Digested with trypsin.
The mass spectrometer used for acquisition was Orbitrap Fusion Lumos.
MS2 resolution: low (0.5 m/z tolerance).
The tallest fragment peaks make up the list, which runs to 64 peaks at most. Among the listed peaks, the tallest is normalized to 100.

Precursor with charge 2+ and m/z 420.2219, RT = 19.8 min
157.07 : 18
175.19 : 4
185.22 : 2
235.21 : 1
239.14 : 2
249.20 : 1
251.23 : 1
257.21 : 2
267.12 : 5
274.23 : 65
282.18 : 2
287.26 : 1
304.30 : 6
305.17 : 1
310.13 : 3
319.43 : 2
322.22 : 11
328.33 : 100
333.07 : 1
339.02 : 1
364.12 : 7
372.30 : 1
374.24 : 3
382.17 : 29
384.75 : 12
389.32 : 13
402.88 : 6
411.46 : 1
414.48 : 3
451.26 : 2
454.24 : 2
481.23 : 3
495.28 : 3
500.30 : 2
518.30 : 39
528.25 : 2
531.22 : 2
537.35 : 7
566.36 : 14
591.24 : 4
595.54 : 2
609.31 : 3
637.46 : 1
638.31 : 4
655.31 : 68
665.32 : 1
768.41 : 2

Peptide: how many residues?
Number of residues: 7.

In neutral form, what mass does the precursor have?
Result 838.429 Da; calc: (m/z − 1.00728) × 2.

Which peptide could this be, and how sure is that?
AIHEDVR [confident, 99%]

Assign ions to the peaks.
y1-H2O or a2	157.07
y1	175.19
y2	274.23
b3-H2O	304.30
b3	322.22
y5++	328.33
y6++	384.75
y3	389.32
y4	518.30
b5	566.36
y5-NH3	638.31
y5	655.31
y6	768.41